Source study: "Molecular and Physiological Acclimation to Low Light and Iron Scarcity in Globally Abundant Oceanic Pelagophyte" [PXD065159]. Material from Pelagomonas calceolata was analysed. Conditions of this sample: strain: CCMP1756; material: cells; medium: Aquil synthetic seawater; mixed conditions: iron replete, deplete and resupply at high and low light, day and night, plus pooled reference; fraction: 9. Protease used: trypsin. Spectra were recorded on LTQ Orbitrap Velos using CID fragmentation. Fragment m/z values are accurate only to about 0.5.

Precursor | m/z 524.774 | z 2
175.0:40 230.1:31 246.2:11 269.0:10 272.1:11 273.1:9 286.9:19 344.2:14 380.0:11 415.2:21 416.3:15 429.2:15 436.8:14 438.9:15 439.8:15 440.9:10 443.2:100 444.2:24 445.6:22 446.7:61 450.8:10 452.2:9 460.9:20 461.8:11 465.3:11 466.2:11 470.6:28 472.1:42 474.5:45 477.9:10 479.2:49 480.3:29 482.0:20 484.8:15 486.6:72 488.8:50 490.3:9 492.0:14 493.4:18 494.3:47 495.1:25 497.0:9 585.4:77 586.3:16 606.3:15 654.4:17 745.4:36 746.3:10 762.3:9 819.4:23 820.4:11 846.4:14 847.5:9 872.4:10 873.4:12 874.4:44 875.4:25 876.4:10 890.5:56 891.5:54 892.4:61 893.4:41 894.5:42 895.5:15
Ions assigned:
y1	175.0
y5	606.3
y7	762.3
b2	344.2
b3	443.2
b5	585.4
b6	745.4
b7	874.4
a3	415.2
b3 M+1	444.2
b5 M+1	586.3
b6 M+1	746.3
b7 M+1	875.4
Assignment: [+229.1629]-GGVAAC[+57.0215]ER
Conf.: confident, 99%
Elemental formula: C39[13C]4H74N13[15N]O14S
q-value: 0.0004
From protein: Peroxisomal membrane protein MPV17 (PECAL_2P28780, A0A8J2WV94)
Position in protein: 158-165
Organism: Pelagomonas calceolata
Measured neutral mass: 1047.533 Da
Order taken from the database: none